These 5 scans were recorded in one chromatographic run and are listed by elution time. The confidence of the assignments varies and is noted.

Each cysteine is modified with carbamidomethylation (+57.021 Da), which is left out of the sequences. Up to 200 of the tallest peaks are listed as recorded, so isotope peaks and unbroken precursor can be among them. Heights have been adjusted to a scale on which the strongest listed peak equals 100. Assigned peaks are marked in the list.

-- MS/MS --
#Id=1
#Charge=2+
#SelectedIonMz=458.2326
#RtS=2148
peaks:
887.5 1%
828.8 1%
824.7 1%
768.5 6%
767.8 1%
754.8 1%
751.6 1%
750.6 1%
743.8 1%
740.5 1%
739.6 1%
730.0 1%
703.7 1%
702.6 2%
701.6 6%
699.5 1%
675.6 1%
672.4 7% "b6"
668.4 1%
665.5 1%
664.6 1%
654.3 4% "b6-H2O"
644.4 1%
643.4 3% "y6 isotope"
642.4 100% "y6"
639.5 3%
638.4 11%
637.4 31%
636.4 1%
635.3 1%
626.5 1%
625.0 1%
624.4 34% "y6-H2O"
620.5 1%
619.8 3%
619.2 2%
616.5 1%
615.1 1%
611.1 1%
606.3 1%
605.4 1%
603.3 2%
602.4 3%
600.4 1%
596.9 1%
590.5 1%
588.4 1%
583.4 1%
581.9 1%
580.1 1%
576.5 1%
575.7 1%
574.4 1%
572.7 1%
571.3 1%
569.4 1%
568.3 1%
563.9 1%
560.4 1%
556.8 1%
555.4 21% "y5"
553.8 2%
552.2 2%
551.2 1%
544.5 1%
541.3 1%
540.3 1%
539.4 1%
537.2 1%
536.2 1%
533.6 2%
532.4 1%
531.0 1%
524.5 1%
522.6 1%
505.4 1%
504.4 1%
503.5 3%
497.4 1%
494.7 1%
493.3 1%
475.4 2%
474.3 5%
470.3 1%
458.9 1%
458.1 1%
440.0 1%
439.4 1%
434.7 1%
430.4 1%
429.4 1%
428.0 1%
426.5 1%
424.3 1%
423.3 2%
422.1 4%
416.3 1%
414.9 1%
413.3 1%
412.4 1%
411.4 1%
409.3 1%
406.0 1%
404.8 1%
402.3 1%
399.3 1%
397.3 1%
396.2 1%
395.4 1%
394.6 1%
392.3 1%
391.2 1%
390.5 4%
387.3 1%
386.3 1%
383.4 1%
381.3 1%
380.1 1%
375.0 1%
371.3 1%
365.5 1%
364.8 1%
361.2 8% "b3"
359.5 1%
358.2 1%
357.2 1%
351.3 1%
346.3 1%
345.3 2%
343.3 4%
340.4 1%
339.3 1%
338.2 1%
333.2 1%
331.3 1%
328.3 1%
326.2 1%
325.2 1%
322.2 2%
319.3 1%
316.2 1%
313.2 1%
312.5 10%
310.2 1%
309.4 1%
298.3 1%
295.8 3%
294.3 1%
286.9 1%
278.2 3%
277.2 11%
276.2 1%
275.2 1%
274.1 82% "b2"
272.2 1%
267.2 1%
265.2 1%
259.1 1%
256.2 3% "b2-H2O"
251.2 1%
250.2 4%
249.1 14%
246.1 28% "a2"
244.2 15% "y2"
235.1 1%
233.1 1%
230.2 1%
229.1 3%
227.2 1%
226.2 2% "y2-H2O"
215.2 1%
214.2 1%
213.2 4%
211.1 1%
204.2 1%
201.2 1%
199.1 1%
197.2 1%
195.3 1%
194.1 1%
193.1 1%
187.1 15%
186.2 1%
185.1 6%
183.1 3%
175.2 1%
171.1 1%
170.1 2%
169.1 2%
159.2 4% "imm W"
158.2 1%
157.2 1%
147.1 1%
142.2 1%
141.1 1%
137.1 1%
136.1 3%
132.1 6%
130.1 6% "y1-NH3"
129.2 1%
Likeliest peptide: SWSPDVPK [0.90]

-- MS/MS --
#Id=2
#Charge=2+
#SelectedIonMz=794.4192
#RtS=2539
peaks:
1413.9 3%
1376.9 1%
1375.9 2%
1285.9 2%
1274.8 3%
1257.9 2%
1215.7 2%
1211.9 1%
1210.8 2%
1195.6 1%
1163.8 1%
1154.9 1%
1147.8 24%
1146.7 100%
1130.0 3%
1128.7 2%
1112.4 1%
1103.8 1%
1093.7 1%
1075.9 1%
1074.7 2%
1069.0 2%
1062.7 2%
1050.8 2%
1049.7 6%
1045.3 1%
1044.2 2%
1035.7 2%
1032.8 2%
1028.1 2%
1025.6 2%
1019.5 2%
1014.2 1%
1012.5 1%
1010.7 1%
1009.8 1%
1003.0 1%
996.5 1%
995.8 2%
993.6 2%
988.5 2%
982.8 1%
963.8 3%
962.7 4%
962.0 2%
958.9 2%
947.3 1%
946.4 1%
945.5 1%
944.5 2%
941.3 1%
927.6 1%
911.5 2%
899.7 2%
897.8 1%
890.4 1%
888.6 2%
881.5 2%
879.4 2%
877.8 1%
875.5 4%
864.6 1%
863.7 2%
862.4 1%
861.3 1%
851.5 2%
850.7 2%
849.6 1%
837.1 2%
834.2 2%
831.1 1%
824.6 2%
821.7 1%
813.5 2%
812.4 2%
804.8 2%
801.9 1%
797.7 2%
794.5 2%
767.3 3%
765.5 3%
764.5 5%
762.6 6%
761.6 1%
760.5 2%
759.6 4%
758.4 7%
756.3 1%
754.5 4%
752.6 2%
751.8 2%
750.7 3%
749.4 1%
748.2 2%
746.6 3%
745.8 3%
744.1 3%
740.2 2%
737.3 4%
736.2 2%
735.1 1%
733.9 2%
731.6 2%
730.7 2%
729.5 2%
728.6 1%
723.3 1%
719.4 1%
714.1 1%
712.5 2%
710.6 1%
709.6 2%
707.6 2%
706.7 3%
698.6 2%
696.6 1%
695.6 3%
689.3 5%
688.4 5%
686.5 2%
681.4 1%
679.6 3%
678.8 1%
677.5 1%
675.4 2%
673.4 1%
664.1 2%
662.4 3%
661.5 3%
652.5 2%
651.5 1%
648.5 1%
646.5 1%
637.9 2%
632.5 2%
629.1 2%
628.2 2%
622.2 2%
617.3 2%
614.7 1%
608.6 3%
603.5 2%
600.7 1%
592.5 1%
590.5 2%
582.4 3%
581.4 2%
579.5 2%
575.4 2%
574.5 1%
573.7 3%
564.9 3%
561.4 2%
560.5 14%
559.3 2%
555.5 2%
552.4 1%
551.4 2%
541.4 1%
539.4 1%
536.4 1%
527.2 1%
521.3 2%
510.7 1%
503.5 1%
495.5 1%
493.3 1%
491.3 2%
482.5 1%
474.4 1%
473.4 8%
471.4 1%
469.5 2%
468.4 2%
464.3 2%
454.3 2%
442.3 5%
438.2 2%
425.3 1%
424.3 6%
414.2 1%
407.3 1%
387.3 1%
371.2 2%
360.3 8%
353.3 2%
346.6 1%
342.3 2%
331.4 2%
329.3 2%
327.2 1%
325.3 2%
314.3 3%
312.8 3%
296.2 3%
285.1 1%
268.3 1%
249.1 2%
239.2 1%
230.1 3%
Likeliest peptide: no reliable match

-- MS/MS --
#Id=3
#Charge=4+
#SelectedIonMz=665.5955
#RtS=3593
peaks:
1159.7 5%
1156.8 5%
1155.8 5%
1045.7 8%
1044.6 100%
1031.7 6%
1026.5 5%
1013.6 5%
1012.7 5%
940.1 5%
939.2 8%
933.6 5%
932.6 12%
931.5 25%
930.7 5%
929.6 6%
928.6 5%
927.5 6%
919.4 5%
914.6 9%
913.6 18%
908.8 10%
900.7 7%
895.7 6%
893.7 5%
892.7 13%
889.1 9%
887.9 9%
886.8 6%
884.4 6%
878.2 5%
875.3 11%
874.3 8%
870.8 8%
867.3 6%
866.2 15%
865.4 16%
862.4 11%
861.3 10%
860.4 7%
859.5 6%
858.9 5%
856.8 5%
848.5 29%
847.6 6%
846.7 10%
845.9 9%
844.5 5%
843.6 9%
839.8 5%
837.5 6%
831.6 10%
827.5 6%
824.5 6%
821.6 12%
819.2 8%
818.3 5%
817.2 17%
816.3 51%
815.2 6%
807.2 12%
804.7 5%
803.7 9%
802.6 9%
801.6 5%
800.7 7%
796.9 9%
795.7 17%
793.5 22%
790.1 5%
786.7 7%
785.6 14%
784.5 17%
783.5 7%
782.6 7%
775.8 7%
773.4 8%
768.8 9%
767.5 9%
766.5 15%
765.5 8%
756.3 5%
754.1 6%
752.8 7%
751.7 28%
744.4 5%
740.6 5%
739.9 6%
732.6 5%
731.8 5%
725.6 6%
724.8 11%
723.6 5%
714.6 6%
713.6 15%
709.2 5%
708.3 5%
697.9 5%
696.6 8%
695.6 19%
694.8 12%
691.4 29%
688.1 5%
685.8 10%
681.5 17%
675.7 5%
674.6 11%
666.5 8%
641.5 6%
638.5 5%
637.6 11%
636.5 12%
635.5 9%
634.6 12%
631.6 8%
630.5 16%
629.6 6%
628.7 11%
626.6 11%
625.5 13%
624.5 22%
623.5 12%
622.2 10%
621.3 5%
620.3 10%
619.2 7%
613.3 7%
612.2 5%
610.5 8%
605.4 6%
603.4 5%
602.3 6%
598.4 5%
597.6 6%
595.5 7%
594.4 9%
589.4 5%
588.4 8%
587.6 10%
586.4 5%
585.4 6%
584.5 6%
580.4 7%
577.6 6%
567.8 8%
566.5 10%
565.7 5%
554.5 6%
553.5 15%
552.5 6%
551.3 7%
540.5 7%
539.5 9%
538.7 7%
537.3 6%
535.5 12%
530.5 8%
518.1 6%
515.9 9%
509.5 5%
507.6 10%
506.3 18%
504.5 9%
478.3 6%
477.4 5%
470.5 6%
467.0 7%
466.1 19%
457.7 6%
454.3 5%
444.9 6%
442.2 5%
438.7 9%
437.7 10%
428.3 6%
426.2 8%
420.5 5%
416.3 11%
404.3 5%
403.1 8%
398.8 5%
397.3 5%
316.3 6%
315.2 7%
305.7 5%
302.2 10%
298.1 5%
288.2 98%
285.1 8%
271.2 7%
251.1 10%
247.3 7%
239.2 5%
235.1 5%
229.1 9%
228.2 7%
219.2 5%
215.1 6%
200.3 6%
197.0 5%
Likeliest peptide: unidentified

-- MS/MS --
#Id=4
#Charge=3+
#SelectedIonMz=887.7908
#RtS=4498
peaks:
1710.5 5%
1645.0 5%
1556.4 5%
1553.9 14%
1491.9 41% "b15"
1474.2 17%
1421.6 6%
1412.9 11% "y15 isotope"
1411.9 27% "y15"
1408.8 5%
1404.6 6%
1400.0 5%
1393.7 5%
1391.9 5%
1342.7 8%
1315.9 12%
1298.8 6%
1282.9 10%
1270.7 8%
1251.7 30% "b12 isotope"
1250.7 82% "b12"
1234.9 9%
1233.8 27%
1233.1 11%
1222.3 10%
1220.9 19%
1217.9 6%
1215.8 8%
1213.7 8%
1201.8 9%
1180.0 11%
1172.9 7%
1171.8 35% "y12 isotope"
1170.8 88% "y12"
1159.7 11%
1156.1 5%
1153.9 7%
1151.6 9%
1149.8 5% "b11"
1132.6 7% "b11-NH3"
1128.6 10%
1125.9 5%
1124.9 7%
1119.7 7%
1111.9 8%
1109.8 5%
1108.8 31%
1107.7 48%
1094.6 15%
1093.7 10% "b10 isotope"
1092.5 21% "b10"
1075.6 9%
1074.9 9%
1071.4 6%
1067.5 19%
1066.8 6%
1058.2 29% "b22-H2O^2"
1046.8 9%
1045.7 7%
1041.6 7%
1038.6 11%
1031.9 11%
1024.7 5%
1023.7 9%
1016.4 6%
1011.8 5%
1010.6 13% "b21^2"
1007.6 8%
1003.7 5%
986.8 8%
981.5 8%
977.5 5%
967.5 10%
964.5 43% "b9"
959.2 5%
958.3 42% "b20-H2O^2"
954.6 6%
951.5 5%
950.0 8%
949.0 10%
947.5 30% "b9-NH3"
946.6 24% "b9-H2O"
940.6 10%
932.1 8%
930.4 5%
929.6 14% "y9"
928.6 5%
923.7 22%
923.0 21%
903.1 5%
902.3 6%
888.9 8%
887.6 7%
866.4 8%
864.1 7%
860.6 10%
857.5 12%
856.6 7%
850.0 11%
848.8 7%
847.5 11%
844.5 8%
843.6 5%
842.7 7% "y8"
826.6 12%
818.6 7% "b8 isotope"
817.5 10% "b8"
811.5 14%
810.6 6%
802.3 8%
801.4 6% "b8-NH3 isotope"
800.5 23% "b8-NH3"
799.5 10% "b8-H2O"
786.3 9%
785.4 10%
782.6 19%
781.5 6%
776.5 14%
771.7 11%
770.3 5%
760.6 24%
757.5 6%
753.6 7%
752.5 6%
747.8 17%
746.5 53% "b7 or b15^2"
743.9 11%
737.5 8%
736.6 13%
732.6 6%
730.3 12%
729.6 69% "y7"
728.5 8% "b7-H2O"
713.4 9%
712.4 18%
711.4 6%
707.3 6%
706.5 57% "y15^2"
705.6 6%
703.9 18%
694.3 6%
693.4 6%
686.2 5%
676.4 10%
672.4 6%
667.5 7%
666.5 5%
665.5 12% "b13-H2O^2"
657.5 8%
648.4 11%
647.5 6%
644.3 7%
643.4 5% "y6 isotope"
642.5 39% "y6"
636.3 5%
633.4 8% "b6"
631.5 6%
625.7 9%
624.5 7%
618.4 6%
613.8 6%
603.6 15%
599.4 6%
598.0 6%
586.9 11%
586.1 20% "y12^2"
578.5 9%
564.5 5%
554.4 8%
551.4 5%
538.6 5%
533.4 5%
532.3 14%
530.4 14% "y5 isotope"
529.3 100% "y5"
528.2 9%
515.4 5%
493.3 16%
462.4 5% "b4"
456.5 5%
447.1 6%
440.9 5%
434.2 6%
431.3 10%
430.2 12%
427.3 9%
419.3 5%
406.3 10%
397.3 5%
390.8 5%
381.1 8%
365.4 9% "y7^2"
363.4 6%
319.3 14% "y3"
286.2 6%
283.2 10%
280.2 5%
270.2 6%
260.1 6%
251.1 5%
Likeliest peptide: SINM[Oxidation]GNIAFQGTPGSPSGSLSIPITAK [0.99]

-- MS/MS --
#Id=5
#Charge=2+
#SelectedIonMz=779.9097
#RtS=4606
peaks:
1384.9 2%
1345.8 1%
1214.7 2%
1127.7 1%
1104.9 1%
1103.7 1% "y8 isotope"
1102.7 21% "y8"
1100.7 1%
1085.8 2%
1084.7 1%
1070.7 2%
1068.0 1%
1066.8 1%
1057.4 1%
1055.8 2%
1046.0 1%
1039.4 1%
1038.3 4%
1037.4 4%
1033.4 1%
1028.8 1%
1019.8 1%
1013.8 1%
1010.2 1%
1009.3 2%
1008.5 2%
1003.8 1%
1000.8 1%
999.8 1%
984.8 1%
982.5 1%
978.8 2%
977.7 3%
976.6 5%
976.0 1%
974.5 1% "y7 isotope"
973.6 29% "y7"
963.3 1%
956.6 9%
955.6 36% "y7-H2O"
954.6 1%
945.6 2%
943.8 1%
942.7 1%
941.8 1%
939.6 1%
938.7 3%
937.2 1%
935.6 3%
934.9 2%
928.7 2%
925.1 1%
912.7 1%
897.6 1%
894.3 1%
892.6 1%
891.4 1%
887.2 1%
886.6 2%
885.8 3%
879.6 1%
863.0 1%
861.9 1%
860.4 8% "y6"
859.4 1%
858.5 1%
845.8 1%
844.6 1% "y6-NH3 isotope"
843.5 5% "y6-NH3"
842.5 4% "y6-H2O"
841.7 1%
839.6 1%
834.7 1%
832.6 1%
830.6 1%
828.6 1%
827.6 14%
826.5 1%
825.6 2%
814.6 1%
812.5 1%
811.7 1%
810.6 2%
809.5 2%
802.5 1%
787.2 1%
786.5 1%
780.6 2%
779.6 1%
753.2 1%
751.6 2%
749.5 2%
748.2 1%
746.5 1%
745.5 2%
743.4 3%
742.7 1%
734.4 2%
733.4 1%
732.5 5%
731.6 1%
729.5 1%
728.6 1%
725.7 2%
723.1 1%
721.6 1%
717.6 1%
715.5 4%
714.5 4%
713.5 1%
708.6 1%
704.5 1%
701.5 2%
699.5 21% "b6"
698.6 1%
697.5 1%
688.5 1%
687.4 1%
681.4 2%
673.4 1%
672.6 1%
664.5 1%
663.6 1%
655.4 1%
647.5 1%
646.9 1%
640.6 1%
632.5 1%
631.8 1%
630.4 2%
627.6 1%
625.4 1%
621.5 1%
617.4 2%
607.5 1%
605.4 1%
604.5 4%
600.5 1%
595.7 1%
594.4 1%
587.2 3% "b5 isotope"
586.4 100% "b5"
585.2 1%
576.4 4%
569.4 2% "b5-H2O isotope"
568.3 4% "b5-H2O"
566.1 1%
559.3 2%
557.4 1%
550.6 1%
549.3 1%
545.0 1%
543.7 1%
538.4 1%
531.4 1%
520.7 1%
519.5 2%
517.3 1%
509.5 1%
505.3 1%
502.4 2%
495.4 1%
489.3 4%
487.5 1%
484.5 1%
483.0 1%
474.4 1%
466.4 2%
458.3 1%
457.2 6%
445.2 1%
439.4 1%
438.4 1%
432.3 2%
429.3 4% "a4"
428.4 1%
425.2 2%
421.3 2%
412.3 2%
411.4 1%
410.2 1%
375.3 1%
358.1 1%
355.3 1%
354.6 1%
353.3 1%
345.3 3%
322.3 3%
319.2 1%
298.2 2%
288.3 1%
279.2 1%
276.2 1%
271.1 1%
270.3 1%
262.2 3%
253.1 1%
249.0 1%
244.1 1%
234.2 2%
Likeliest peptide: TLELELLEWQER [0.40] or M[Oxidation]ASKPAAGRSPGEKR [0.25]
Another sequence also explains some of the peaks.

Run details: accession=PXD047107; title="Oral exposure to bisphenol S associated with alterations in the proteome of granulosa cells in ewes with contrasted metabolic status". The sample comes from Ovis aries. The study examines how chronic oral bisphenol S exposure (0 or 50 µg/kg/day) affects the granulosa cell proteome of ewes on restricted or well-fed diets, in a 2x2 design with 4 pooled biological replicates per group. Recorded for this sample: strain: Ile-de-France; material: granulosa cells from preovulatory follicles; fraction: gel band 3. Proteins were cut into peptides with trypsin. Which instrument? LTQ Orbitrap Velos. Low-resolution MS/MS; allow 0.5 m/z on fragment masses.